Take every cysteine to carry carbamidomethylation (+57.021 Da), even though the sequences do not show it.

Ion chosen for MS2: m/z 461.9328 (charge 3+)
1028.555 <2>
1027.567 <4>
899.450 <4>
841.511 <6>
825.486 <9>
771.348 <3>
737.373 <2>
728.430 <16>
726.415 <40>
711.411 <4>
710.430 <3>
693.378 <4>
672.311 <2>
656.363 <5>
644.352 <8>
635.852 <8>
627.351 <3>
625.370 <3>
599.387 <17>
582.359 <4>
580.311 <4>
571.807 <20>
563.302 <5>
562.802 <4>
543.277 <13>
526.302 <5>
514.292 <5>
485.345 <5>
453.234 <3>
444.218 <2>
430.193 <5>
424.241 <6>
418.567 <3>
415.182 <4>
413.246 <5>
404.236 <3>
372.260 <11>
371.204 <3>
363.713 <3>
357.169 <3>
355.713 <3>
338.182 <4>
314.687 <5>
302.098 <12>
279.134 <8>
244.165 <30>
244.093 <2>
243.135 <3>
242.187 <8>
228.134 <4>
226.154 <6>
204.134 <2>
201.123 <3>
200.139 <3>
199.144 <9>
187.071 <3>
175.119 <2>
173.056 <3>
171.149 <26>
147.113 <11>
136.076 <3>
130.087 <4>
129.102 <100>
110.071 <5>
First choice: KDIGETTPPVAKK
Confidence: low
Other contenders: LKEDVEKNLAPK (very low); KIDGETTPPVAKK (very low)
Observed mass: 1382.777 Da
Identified fragments (best match): y1-H2O = 129.102; y1-NH3 = 130.087; y1 = 147.113; y10++ = 514.292; b5 = 543.277; y8 = 841.511
Looks chimeric with: VVTVHLEK [z=2] - b2 = 199.144; y4 = 526.302; y5 = 625.370; y6 = 726.415; y7 = 825.486

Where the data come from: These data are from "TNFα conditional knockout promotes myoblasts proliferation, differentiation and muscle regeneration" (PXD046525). The sample derives from Mus musculus. Sample conditions: material: primary myoblasts; genotype: floxed control (Tnf flox); time: 2 days differentiation; extract: cytoplasmic protein fraction. Digestion was done with trypsin. Instrument: Orbitrap Exploris 480; fragmentation: HCD.